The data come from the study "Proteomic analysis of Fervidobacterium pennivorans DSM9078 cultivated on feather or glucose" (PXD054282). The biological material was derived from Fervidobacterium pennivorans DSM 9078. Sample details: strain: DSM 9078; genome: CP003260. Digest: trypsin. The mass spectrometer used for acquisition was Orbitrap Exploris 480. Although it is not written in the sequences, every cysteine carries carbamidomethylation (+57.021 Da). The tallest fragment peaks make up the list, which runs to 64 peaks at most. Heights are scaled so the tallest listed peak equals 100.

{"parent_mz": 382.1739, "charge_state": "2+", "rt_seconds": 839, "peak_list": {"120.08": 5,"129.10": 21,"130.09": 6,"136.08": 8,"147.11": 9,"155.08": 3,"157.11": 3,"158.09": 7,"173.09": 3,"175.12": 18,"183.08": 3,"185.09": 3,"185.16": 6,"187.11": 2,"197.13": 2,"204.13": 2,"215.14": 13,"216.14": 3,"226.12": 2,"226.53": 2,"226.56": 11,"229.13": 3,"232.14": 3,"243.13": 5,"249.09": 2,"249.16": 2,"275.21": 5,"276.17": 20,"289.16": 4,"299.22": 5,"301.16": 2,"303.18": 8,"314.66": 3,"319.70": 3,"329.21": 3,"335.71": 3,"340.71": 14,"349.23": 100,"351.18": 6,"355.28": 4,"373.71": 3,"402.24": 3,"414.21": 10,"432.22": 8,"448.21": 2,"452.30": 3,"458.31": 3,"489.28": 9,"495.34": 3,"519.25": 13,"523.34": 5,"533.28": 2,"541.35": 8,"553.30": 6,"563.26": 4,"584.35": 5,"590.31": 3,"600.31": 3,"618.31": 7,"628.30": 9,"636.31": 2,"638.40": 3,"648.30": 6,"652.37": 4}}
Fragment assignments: 175.12 is y1 +R; 232.14 is y2 +G; 303.18 is y3 +A; 432.22 is y4 +E; 563.26 is y5 +M; 157.11 is y1-H2O; 158.09 is y1-NH3; 414.21 is y4-H2O; 183.08 is b2-H2O; 173.09 is a2
Best match: EAMEAGR (90%)
Elemental formula: C29H50N10O12S; Precursor error: +0.3 ppm; Bonds covered: 5 of 6; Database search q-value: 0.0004; Source protein: Micrococcal nuclease-like nuclease (Ferpe_1689, H9UE04); Location: 163-169; Measured neutral mass: 762.333 Da